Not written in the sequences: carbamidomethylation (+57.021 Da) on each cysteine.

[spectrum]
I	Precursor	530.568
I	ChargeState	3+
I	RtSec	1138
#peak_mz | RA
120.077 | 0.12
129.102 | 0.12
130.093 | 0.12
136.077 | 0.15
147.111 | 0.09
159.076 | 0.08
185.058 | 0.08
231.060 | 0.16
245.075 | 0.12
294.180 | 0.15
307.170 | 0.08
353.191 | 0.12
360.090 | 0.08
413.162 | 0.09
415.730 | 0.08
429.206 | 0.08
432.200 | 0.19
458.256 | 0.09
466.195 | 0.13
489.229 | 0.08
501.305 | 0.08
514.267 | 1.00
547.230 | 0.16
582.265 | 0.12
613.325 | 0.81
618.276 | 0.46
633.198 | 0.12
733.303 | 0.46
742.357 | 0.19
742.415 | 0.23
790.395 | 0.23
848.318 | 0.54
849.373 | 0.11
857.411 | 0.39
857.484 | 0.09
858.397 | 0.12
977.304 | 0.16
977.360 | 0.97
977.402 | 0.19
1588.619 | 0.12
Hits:
- KSSEDADDEVGYFK (confident, 99%)
Modified residues: none
Elemental formula: C68H100N16O28
Backbone bonds with an ion: 9 of 13
Stretches of unproven order: K1-E4, G11-Y12
Marked peaks: {"120.077": "imm(F)", "129.102": "y(1)-H2O", "136.077": "imm(Y)", "147.111": "y(1)", "231.060": "int DD", "245.075": "int ED", "294.180": "y(2)", "307.170": "y(5)++", "429.206": "y(7)++", "432.200": "b(4)", "514.267": "y(4)", "547.230": "b(5)", "613.325": "y(5)", "618.276": "b(6)", "733.303": "b(7)", "742.357": "y(6)", "848.318": "b(8)", "857.411": "y(7)", "977.360": "b(9)"}

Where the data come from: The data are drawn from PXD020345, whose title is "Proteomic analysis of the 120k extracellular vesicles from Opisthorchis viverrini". Species sampled: Opisthorchis viverrini. Sample conditions: material: 120k extracellular vesicles from adult worm excretory/secretory products; medium: RPMI 1640 with 1% glucose; extract: intravesicular cargo proteins (sonication release); fraction: gel slice 2. The proteins had been digested by trypsin. Acquisition was done on TripleTOF 6600.